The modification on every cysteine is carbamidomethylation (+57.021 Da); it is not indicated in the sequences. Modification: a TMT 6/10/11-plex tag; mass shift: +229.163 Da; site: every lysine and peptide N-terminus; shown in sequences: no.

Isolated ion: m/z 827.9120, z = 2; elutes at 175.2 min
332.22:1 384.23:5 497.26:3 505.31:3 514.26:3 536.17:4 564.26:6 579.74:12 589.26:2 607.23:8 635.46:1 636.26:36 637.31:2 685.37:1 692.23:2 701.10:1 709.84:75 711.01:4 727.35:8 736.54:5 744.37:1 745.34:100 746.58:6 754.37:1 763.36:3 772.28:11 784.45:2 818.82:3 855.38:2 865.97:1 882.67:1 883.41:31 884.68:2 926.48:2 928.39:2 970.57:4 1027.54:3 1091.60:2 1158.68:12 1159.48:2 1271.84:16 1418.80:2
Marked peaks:
  497.26 y4
  772.28 y7 +SGM
  928.39 y9 +GV
  564.26 b3 +GNY
  727.35 b4 +Y
  883.41 b6 +GV
  970.57 b7 +S
  1027.54 b8 +G
  1158.68 b9 +M
  754.37 y7-18
  536.17 a3
  818.82 precursor-18(2+)
Match: GNYYGVSGMLFAF
Confidence: 99%
Also possible: none in contention
Modified residues: only the fixed ones; Monoisotopic mass: 1653.8064 Da; Mass error: +1.8 ppm; Share of listed intensity explained: 23%; Bonds covered: 6 of 12; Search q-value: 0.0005; From protein: NAD(P) transhydrogenase, mitochondrial (PAPYR_8461, B0F474); Protein positions: 48-60; Protein's organism: Paratrimastix pyriformis; Neutral mass: 1653.809 Da; Cleavage: one end was not made by the enzyme; Stretches of unproven order: G1-Y3, G5-V6, L10-F13

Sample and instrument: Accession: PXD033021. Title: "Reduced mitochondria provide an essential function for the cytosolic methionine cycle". The sample analysed here came from Paratrimastix pyriformis. Recorded for this sample: material: cells; tmt channels: differential centrifugation subcellular fractions (LOPIT). Proteolysis: trypsin. Setup: Orbitrap Fusion, CID. MS2 resolution: low (0.5 m/z tolerance).